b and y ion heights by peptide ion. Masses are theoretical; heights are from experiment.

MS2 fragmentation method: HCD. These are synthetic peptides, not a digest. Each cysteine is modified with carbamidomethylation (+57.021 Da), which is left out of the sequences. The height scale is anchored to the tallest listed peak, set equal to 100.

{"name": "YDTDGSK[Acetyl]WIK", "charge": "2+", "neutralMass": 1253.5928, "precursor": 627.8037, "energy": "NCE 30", "productMz": [147.113, 260.197, 279.098, 380.145, 495.172, 616.382, 703.414, 760.435, 875.462, 976.510, 1091.537], "RelativeIntensity": [16, 2, 100, 8, 7, 17, 14, 56, 39, 62, 26], "assignment": ["y1", "y2", "b2", "b3", "b4", "y4", "y5", "y6", "y7", "y8", "y9"]}

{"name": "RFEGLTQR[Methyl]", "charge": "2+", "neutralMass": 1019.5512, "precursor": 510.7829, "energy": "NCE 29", "productMz": [189.135, 317.193, 352.690, 418.241, 433.219, 490.241, 588.346, 603.325, 704.373, 717.389, 832.431, 864.457], "RelativeIntensity": [100, 6, 4, 4, 39, 11, 67, 31, 38, 37, 90, 75], "assignment": ["y1", "y2", "b6++", "y3", "b3", "b4", "y5", "b5", "b6", "y6", "b7", "y7"]}

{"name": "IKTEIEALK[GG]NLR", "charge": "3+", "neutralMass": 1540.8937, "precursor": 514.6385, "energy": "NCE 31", "productMz": [175.119, 242.186, 288.203, 322.696, 343.234, 357.705, 379.238, 393.224, 402.246, 414.756, 472.277, 479.277, 535.819, 585.361, 600.341, 644.384, 650.865, 714.403, 714.912, 757.468, 785.440, 828.505, 898.524, 957.548, 1070.632], "RelativeIntensity": [23, 22, 13, 15, 4, 4, 32, 6, 73, 18, 13, 4, 16, 11, 5, 100, 29, 22, 61, 46, 39, 49, 9, 37, 16], "assignment": ["y1", "b2", "y2", "y4++", "b3", "b6++", "y5++", "b7++", "y3", "y6++", "b4", "y7++", "y8++", "b5", "y9++", "y4", "y10++", "b6", "y11++", "y5", "b7", "y6", "b8", "y7", "y8"]}

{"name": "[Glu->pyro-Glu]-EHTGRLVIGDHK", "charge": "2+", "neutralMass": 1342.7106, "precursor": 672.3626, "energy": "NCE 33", "productMz": [147.113, 249.098, 284.172, 338.680, 350.146, 388.214, 399.199, 444.756, 456.220, 530.780, 548.317, 563.268, 569.304, 599.310, 668.373, 676.353, 775.421, 781.457, 888.505, 945.526, 994.579, 1060.553, 1095.627, 1197.612], "RelativeIntensity": [16, 14, 92, 2, 8, 3, 4, 1, 16, 7, 1, 7, 11, 25, 3, 5, 16, 2, 19, 7, 2, 100, 1, 8], "assignment": ["y1", "b2", "y2", "b6++", "b3", "b7++", "y3", "b8++", "y4", "b10++", "y10++", "b5", "y5", "b11++", "y6", "b6", "b7", "y7", "b8", "b9", "y9", "b10", "y10", "b11"]}

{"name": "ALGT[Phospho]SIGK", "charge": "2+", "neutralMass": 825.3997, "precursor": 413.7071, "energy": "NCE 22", "productMz": [147.113, 185.128, 204.134, 242.150, 317.218, 378.189, 404.250, 585.264, 642.286, 755.370], "RelativeIntensity": [4, 38, 8, 2, 2, 34, 5, 2, 100, 11], "assignment": ["y1", "b2", "y2", "b3", "y3", "y7++", "y4", "y5", "y6", "y7"]}

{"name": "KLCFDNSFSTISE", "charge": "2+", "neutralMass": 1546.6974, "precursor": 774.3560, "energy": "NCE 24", "productMz": [148.060, 235.092, 242.186, 348.177, 402.217, 433.197, 449.224, 506.731, 536.256, 549.285, 550.247, 600.771, 657.313, 664.312, 683.325, 700.829, 778.355, 865.387, 1012.456, 1099.488, 1200.535, 1313.620, 1400.651], "RelativeIntensity": [18, 100, 3, 15, 4, 2, 5, 9, 6, 3, 3, 6, 7, 4, 6, 23, 3, 12, 16, 12, 33, 25, 2], "assignment": ["y1", "y2", "b2", "y3", "b3", "b7++", "y4", "b8++", "y5", "b4", "b9++", "b10++", "b11++", "b5", "y6", "b12++", "b6", "b7", "b8", "b9", "b10", "b11", "b12"]}